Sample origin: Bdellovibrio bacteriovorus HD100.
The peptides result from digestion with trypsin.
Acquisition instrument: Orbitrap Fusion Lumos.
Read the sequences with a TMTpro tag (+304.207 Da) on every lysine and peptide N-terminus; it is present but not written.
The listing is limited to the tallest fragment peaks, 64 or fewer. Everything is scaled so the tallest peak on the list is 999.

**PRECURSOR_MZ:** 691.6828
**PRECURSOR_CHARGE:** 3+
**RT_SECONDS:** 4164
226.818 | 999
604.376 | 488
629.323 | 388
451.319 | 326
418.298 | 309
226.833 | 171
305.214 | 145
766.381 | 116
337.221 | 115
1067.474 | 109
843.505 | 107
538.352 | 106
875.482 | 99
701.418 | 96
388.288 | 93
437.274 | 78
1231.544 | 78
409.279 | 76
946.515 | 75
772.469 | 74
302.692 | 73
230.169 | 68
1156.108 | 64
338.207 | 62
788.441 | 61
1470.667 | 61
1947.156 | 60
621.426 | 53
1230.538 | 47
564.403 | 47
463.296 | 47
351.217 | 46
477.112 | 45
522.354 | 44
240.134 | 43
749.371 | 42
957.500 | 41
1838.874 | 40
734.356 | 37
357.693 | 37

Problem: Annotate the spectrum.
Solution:
240.13  internal PAA
305.21  whole tag
418.30  b1
604.38  b2
629.32  y5
766.38  y6
772.47  b4
843.51  b5
1067.47  y9
1230.54  y10

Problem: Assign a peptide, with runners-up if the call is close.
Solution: LWPAAYGDEHPELDR
Assignment confidence: firm

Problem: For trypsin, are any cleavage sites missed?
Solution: None were missed.